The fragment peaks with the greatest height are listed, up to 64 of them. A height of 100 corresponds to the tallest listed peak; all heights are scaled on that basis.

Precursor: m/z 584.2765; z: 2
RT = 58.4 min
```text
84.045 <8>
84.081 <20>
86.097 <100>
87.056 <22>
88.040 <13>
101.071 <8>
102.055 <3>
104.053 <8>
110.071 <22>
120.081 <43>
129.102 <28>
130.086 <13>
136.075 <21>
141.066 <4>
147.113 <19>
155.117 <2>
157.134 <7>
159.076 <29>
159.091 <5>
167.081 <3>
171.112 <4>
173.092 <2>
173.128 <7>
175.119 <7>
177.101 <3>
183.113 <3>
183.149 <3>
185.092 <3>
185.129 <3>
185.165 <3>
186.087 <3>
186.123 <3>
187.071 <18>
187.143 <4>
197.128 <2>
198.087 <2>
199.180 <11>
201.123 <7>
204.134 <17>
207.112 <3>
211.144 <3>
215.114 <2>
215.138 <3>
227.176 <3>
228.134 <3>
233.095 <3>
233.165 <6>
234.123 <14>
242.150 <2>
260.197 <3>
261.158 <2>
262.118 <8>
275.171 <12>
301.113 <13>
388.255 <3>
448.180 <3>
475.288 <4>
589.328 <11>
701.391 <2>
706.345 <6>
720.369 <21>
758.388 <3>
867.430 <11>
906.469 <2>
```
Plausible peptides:
  DANFMNSLAGK	99%
PTMs: none
Formula: C49H78N14O17S
Theoretical neutral mass: 1166.5390 Da
Bonds covered: 9 of 10
Measured neutral mass: 1166.538 Da
Residues whose order the peaks leave open: D1-A2
Ions assigned: 147.113 (y1), 204.134 (y2), 275.171 (y3), 388.255 (y4), 475.288 (y5), 589.328 (y6), 720.369 (y7), 867.430 (y8), 187.071 (b2), 301.113 (b3), 448.180 (b4), 129.102 (y1-H2O), 130.086 (y1-NH3), 186.123 (y2-H2O), 88.040 (a1), 159.076 (a2), 157.134 (int(LA-CO)), 173.128 (int(SL-CO)), 183.113 (int(SL-H2O)), 185.129 (int(LA)), 186.087 (int(AN)), 201.123 (int(SL)), 234.123 (int(NF-CO)), 242.150 (int(LAG)), 262.118 (int(NF)), 84.081 (immonium K-NH3), 86.097 (immonium L/I), 87.056 (immonium N), 104.053 (immonium M), 120.081 (immonium F)

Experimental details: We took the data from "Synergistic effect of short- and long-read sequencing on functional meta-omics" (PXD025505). Proteins co-extracted from frozen feces (Qiagen AllPrep, APP buffer precipitation); 1 µg run into one SDS gel band, in-gel reduction, alkylation and trypsin digestion; nanoLC-MS/MS with a 120 min gradient on a Q Exactive HF, data-dependent top-10. Experimental condition: organism: human gut metagenome; material: feces; clinical group: healthy; extract: protein fraction from sequential DNA/RNA/protein extraction, in-gel tryptic digest. The protein sample was treated with trypsin for digestion. Mass spectrometer: Q Exactive HF.